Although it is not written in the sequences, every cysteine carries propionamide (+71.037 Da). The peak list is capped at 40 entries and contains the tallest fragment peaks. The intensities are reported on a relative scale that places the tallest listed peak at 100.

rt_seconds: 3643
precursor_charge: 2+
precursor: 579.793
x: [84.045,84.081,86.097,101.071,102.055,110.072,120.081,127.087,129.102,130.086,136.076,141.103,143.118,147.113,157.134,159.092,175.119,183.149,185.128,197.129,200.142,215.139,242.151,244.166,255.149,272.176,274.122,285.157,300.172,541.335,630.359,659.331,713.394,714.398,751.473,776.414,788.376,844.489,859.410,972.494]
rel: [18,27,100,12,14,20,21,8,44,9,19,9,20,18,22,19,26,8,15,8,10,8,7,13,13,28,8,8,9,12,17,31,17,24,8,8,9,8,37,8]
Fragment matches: imm(E-H2O) at 84.05, imm(L/I) at 86.10, imm(E) at 102.06, imm(W) at 159.09, y1 at 175.12, a2 at 272.18, b2 at 300.17, y5 at 659.33, y6 at 788.38, y7 at 859.41, y8 at 972.49
Possible sequences:
1. WLAEPNCVR, almost certain
PTMs: only the fixed ones
Matched intensity: 41%
Bond coverage: 5 of 8
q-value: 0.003
Protein: ATP-dependent RNA helicase DDX51 (DDX51, Q8N8A6)
Position in protein: 181-189
Species: Homo sapiens
Stretches of unproven order: P5-V8

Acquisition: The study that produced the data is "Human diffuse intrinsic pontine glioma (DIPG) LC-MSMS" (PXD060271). Source organism: Homo sapiens. Protease: trypsin. The measurements used Q Exactive HF as the mass spectrometer and HCD for fragmentation.